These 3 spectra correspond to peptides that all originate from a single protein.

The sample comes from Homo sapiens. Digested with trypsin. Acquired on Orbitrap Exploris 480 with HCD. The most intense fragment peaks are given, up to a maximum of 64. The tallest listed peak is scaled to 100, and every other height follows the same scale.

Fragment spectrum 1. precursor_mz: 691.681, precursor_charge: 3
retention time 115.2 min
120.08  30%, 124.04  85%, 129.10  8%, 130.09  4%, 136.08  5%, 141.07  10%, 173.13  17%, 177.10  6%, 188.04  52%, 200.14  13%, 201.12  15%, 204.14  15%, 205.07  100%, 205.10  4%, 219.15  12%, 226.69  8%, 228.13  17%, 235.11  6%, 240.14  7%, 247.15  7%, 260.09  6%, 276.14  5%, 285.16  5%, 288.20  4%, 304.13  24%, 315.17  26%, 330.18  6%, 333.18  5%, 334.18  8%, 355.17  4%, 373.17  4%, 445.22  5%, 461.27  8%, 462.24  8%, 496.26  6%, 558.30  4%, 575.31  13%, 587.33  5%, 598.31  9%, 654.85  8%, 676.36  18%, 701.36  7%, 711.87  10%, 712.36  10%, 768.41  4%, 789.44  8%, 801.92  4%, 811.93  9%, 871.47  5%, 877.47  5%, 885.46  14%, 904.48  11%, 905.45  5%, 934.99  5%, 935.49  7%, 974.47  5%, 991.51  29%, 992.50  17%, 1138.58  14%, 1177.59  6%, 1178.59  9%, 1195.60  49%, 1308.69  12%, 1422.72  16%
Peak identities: 204.14 [y2 +GK] | 333.18 [y3 +E] | 461.27 [y4 +K] | 575.31 [y5 +N] | 676.36 [y6 +T] | 789.44 [y7 +L] | 904.48 [y8 +D] | 991.51 [y9 +S] | 496.26 [y9++] | 1138.58 [y10 +F] | 1195.60 [y11 +G] | 598.31 [y11++] | 1308.69 [y12 +L] | 654.85 [y12++] | 1422.72 [y13 +N] | 711.87 [y13++] | 768.41 [y14++ +I] | 811.93 [y15++ +S] | 885.46 [y16++ +F] | 934.99 [y17++ +V] | 205.07 [b2 +GM[Oxidation]] | 304.13 [b3 +V] | 129.10 [y1-H2O] | 130.09 [y1-NH3] | 315.17 [y3-H2O] | 974.47 [y9-NH3] | 1177.59 [y11-H2O] | 141.07 [b2-CH4SO] | 240.14 [b3-CH4SO] | 701.36 [b7-CH4SO] | 871.47 [b9-CH4SO] | 276.14 [a3] | 173.13 [int SI-CO] | 200.14 [int IN-CO] | 201.12 [int SI] | 219.15 [int VF-CO] | 228.13 [int IN] | 235.11 [int FS] | 247.15 [int VF] | 285.16 [int NLG] | 334.18 [int VFS] | 462.24 [int FSIN] | 120.08 [immonium F] | 712.36 [y13++ isotope] | 935.49 [y17++ isotope]
Call: GM[Oxidation]VFSINLGFSDLTNKEGK (very strong)

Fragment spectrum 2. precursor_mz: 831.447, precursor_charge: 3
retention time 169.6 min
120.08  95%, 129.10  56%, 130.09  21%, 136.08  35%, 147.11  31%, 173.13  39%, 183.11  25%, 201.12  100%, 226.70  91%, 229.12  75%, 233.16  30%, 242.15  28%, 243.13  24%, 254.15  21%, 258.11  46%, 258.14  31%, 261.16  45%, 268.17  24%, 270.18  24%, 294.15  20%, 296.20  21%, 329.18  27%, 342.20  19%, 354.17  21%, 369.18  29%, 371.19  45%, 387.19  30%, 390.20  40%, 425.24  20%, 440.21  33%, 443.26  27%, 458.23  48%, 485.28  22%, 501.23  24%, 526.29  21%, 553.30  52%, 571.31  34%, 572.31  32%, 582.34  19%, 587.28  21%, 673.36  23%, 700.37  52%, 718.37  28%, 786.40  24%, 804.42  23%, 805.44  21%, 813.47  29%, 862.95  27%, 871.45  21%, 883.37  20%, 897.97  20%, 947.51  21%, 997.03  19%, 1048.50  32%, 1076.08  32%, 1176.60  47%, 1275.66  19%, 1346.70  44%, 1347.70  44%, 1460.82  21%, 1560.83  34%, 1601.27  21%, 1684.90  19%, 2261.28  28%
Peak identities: 147.11 [y1 +K] | 804.42 [y7] | 1048.50 [y9 +ED] | 1176.60 [y10 +K] | 1275.66 [y11 +V] | 1346.70 [y12 +A] | 1560.83 [y14 +TI] | 897.97 [y16++ +AY] | 947.51 [y17++ +V] | 997.03 [y18++ +V] | 1076.08 [y20++ +SA] | 229.12 [b2 +ID] | 342.20 [b3 +I] | 129.10 [y1-H2O] | 130.09 [y1-NH3] | 786.40 [y7-H2O] | 201.12 [a2] | 270.18 [int AVV] | 387.19 [int DISA] | 136.08 [immonium Y] | 1347.70 [y12 isotope]
Call: IDISAVVAYTIAVKEDGELNLMK (very strong)

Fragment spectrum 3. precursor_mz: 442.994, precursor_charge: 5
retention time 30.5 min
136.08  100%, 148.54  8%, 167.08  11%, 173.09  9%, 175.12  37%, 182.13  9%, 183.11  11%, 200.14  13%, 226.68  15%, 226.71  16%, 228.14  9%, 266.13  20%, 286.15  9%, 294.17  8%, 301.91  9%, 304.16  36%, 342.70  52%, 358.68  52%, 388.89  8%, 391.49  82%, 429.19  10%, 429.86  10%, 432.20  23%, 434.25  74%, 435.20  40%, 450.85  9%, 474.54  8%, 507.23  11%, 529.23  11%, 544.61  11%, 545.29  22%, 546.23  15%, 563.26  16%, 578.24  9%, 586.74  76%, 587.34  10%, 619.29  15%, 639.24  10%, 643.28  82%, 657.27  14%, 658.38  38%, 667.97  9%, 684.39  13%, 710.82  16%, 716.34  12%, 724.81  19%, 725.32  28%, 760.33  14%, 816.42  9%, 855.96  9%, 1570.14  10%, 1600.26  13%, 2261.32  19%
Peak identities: 175.12 [y1 +R] | 304.16 [y2 +E] | 435.20 [y3 +M] | 563.26 [y4 +Q] | 266.13 [b2 +HQ] | 586.74 [b9++] | 391.49 [b9+++] | 643.28 [b10++ +L] | 429.19 [b10+++] | 724.81 [b11++ +Y] | 760.33 [b12++ +A] | 286.15 [y2-H2O] | 546.23 [y4-NH3] | 136.08 [immonium Y] | 725.32 [b11++ isotope]
Call: HQHMHDRDDLYAEQMER (very strong)

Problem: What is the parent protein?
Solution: FACT complex subunit SPT16 (SUPT16H, Q9Y5B9).

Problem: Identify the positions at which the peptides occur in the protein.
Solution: IDISAVVAYTIAVKEDGELNLMK (162-184), GMVFSINLGFSDLTNKEGK (374-392), HQHMHDRDDLYAEQMER (754-770).

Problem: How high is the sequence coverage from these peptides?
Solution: The protein has 1047 residues and they cover 59 of them (6%).